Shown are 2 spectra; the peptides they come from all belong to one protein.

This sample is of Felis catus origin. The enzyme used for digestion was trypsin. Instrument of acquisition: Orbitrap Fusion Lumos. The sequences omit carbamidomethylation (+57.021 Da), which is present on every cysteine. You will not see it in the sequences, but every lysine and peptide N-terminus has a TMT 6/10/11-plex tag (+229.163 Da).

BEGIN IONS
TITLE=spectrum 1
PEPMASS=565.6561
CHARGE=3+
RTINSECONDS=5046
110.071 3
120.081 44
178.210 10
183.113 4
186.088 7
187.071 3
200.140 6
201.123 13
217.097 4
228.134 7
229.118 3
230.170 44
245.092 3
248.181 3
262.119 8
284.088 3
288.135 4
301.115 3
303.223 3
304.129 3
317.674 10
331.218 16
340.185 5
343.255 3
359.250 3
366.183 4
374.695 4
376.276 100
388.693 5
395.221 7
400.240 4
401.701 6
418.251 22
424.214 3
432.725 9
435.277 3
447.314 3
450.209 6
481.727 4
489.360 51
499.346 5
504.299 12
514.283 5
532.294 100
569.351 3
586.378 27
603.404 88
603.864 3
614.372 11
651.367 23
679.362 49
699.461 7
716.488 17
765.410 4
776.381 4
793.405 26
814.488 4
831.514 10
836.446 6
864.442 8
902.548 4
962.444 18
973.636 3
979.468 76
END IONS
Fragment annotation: {"120.081": "imm(F)", "186.088": "NA internal", "187.071": "AD internal", "200.140": "IN-CO internal", "201.123": "DI-CO internal", "228.134": "IN internal", "229.118": "DI internal", "230.170": "intact tag", "262.119": "NF internal", "301.115": "NAD internal", "303.223": "a1", "331.218": "b1", "359.250": "y1-NH3", "376.276": "y1", "400.240": "b2-H2O", "418.251": "b2", "489.360": "y2", "504.299": "a3", "514.283": "b3-H2O", "532.294": "b3", "586.378": "y3-NH3", "603.404": "y3", "651.367": "a4", "679.362": "b4", "699.461": "y4-NH3", "716.488": "y4", "765.410": "a5", "776.381": "b5-NH3", "793.405": "b5", "814.488": "y5-NH3", "831.514": "y5", "836.446": "a6", "864.442": "b6", "902.548": "y6", "962.444": "b7-NH3", "979.468": "b7"}
Assignment: TSNFNADINLK - very strong, 99%

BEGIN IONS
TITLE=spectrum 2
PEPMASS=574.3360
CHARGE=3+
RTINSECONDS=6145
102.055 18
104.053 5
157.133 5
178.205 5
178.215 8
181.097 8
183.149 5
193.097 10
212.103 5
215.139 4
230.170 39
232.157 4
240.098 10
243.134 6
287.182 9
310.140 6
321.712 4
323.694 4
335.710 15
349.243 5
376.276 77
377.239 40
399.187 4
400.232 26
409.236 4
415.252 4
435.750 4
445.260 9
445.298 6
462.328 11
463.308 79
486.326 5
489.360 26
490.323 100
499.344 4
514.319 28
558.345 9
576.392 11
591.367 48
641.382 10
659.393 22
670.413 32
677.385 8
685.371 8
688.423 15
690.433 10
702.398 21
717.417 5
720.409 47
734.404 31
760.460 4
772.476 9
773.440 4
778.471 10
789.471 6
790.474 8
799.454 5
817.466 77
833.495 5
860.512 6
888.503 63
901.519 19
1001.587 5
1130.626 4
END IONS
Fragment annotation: {"102.055": "imm(E)", "215.139": "IE-CO internal", "230.170": "intact tag", "232.157": "y2²⁺", "243.134": "IE internal", "287.182": "y3-H2O²⁺", "349.243": "a1", "376.276": "y1", "377.239": "b1", "399.187": "PTEA internal", "445.298": "y2-H2O", "462.328": "a2", "463.308": "y2", "490.323": "b2", "591.367": "y3", "670.413": "b4-H2O", "688.423": "b4", "702.398": "y4-H2O", "720.409": "y4", "789.471": "a5", "799.454": "b5-H2O", "817.466": "b5", "833.495": "y5", "860.512": "a6", "888.503": "b6", "1001.587": "b7", "1130.626": "b8"}
Assignment: FIPTEAIEQSK - very strong, 99%

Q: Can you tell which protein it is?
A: Complement component C9 (C9, A0ABI8A5A3).

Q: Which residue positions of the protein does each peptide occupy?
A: TSNFNADINLK (232-242), FIPTEAIEQSK (243-253).

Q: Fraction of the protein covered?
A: 4% of the protein: 22 of 562 residues.